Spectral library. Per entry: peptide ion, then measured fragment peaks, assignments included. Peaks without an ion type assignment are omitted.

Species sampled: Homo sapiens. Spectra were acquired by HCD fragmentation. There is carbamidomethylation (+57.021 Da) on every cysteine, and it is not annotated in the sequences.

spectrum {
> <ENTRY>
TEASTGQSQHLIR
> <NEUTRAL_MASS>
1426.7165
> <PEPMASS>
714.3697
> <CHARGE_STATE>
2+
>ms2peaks
159.078 7 <int. AS>
175.120 36 <y1>
203.104 52 <a2>
231.100 100 <b2>
288.205 18 <y2>
302.136 11 <b3>
401.292 23 <y3>
538.348 50 <y4>
753.443 52 <y6>
938.526 81 <y8>
1039.575 51 <y9>
1126.614 51 <y10>
1197.637 17 <y11>
}
Probability correct: 99%

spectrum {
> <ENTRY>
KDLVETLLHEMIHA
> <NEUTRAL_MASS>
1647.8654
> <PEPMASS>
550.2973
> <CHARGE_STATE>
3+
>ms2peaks
110.072 100 <Imm-H>
201.124 11 <int. DL-28>
209.104 9 <y2-18>
226.119 12 <b2-18>
227.116 40 <y2>
229.119 20 <int. DL>
244.130 13 <b2>
340.193 9 <y3>
357.214 10 <b3>
369.176 8 <y6^2+>
471.239 10 <y4>
511.234 17 <int. LHEM>
544.625 10 <parent-17^3+>
582.273 7 <y5-18>
585.326 7 <b5>
600.279 21 <y5>
646.837 7 <y11^2+>
668.361 10 <b6-18>
686.373 12 <b6>
737.341 37 <y6>
760.893 11 <y13^2+>
761.397 12 <y13^2+ 13C>
799.460 17 <b7>
850.430 13 <y7>
912.538 14 <b8>
}
Probability correct: 99%

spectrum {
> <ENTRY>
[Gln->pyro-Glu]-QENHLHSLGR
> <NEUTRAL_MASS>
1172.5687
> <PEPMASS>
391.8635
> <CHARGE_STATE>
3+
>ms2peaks
110.072 67 <Imm-H>
158.092 10 <y1-17>
175.119 24 <y1>
213.087 7 <a2>
215.114 14 <y2-17>
223.156 19 <int. HL-28>
232.141 36 <y2>
241.081 10 <b2>
251.150 25 <int. HL>
252.108 10 <int. NH>
276.155 16 <y5-18^2+>
285.161 8 <y5^2+>
332.697 9 <y6-18^2+>
345.225 30 <y3>
385.859 8 <parent-18^3+>
414.245 14 <y4-18>
432.257 100 <y4>
464.189 26 <a4>
475.157 9 <b4-17>
492.184 28 <b4>
551.306 11 <y5-18>
569.317 27 <y5>
577.271 8 <a5>
605.269 9 <b5>
682.399 7 <y6>
}
Probability correct: 99%